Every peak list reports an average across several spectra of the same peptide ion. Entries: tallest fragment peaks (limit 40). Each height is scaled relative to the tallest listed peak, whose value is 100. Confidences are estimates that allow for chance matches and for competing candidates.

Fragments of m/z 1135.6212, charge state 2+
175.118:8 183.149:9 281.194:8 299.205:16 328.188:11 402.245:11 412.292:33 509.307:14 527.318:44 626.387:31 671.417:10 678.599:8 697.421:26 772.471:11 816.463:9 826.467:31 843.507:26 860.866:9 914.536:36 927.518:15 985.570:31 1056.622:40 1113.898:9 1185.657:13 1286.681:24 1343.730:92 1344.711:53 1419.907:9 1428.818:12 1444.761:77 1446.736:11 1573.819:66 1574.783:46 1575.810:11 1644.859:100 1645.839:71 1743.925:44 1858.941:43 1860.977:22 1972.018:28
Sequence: KAVLDVAETGTEAAAATGVIGGIR (very strong)
Molecular formula: C97H168N28O34
Theoretical neutral mass: 2269.2278 Da
Explained intensity: 87%
Bonds covered: 17 of 23
Order taken from the database: K1-V3, G18-I20, G21-I23
Peak labels: {"175.118": "y1", "281.194": "b3-H2O", "299.205": "b3", "328.188": "int VLD", "402.245": "y4", "412.292": "b4", "509.307": "b5-H2O", "527.318": "b5", "626.387": "b6", "671.417": "y7", "697.421": "b7", "772.471": "y8", "826.467": "b8", "843.507": "y9", "914.536": "y10", "927.518": "b9", "985.570": "y11", "1056.622": "y12", "1185.657": "y13", "1286.681": "y14", "1343.730": "y15", "1344.711": "y15 isotope", "1444.761": "y16", "1573.819": "y17", "1644.859": "y18", "1645.839": "y18 isotope", "1743.925": "y19", "1858.941": "y20", "1972.018": "y21"}

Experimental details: Sampled organism(s): Mus musculus. The fragments were produced by HCD.